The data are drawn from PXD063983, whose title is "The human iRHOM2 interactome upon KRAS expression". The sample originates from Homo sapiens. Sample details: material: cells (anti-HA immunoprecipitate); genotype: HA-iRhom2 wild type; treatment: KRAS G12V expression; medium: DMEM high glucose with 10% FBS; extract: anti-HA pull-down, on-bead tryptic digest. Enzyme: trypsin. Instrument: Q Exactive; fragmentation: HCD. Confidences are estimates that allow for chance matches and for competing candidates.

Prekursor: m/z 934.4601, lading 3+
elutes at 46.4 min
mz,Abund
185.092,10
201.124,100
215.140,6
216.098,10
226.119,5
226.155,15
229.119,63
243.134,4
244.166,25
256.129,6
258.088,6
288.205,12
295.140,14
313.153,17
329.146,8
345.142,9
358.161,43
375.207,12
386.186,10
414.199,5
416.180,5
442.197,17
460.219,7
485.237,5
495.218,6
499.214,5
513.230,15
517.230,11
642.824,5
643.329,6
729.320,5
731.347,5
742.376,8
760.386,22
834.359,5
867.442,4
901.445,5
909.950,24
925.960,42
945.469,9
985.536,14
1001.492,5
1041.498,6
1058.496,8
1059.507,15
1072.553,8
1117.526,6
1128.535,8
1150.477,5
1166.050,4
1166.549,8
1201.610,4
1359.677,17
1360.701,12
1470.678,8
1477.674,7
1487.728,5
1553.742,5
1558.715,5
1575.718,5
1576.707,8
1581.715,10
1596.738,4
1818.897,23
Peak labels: a2 = 201.12; b2 = 229.12; b3 = 358.16; y2 = 244.17; y16^2+ = 909.95; y16 = 1818.90; y6 = 760.39; internal-PSQE = 442.20; internal-PSQ = 313.15; y12 = 1359.68; y2-18 = 226.16; internal-PSQEA = 513.23; internal-PSQ-18 = 295.14; y8 = 985.54; y3 = 375.21; internal-PC(cam)KM = 517.23; internal-SQ = 216.10; internal-PS = 185.09; internal-KPC(cam) = 386.19; internal-SQE = 345.14; y17^2+ = 945.47; internal-QEA = 329.15; y21^2+ M+1 = 1166.55; internal-PKPC(cam)KM = 742.38; internal-PSFQ = 460.22; y20^2+ = 1117.53; y11-18^2+ M+1 = 643.33; internal-LE-28 = 215.14; internal-APS = 256.13; y13 = 1487.73; y16-17^2+ = 901.45; y11-18^2+ = 642.82; internal-SQEA = 416.18; y21^2+ = 1166.05; internal-LE = 243.13; y10 = 1201.61
Peptide matches:
- DLELPSQEAPSFQGTESPKPC(cam)KMPK (prob. 99%)
Modifications: carbamidomethylation on C21; Molecular formula: C121H193N31O41S2; Precursor mass error: +6.2 ppm; Explained intensity: 72%; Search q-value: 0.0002; Protein match: Inactive rhomboid protein 2 (RHBDF2, Q6PJF5); Taxon: Homo sapiens; Order not shown by the fragments: D1-L2, S6-E8, P10-F12, G14-T15, E16-S17, P18-K19, P20-K22, P24-K25